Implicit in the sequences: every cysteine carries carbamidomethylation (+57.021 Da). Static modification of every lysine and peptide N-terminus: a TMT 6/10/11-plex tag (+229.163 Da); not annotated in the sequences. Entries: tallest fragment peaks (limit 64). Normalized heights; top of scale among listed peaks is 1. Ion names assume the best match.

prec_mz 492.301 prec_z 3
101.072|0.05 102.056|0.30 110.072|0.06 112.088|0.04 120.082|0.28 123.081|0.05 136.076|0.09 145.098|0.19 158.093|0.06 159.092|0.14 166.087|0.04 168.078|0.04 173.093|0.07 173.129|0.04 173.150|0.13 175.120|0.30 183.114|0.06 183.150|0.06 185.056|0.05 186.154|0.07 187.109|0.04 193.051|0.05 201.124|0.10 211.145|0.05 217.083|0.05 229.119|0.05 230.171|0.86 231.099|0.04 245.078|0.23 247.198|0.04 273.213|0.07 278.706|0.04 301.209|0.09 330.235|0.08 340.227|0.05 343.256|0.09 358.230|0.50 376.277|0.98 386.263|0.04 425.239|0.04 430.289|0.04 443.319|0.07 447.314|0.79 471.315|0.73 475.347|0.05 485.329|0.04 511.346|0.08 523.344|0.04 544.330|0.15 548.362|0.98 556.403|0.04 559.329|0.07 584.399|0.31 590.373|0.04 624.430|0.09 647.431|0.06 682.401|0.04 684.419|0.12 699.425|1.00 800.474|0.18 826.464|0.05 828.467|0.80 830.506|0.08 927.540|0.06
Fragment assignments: y1 +K (376.277); y2 +A (447.314); y3 +T (548.362); y4 +V (647.431); b1 +Q (358.230); b2 +L (471.315); b3 +I (584.399); b4 +D (699.425); b5 +E (828.467); b6 +V (927.540); y2-NH3 (430.289); b4-NH3 (682.401); a1 (330.235); a2 (443.319); a3 (556.403); a5 (800.474); int TA-CO (145.098); int TA (173.093); int VT-CO (173.129); int VT-H2O (183.114); int VT (201.124); int DE-CO (217.083); int ID (229.119); int DE (245.078); imm Q (101.072); imm E (102.056); cleaved tag (230.171)
Likeliest peptide: QLIDEVTAK (confidence 99%)
PTMs: only the fixed ones | Calculated monoisotopic mass: 1473.8808 Da | Intensity explained: 75% | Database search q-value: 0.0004 | Precursor neutral mass: 1473.881 Da | Stretches of unproven order: none

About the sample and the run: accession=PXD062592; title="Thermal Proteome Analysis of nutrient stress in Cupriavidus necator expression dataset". Species sampled: Cupriavidus necator H16. Proteolysis: trypsin. The experiment used Q Exactive as its mass spectrometer. Fragments with a clear isotope pattern were recalculated as singly charged ions.